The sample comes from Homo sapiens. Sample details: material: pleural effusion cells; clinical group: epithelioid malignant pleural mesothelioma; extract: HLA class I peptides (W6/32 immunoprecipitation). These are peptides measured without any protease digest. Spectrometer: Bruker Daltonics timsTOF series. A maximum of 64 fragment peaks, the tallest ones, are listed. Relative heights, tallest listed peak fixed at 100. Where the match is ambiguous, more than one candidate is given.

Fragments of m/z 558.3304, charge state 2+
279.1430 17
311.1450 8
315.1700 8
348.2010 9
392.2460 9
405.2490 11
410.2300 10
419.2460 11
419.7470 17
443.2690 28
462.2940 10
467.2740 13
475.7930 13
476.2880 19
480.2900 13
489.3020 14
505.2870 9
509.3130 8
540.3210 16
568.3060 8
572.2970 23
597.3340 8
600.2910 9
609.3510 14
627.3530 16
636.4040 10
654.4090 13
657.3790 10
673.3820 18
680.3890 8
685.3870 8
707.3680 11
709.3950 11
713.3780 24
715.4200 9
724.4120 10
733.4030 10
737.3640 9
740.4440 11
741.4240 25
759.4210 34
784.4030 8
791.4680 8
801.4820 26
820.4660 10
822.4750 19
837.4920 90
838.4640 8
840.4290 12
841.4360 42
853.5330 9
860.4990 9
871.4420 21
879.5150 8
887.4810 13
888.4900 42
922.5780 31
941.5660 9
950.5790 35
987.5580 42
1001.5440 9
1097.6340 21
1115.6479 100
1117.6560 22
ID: KWKPSPLLF
Match confidence: 99%
Molecular formula: C57H86N12O11; Theoretical neutral mass: 1114.6539 Da; Mass error: -6.9 ppm; Explained intensity: 46%; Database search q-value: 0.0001; Protein match: Adhesion G-protein coupled receptor G6 (ADGRG6, Q86SQ4); Position in protein: 14-22; Organism: Homo sapiens; Stretches of unproven order: none
Annotated peaks:
1115.6479 p
837.4920 b7
987.5580 y8
950.5790 b8
922.5780 a8
443.2690 b3
801.4820 y7
673.3820 y6
540.3210 b4
627.3530 b5
489.3020 y4
609.3510 b5-H2O
467.2740 b8-NH3^2
475.7930 b8^2
707.3680 b6-NH3
419.2460 b7^2
724.4120 b6
820.4660 b7-NH3
410.2300 b7-H2O^2
392.2460 y3
315.1700 b2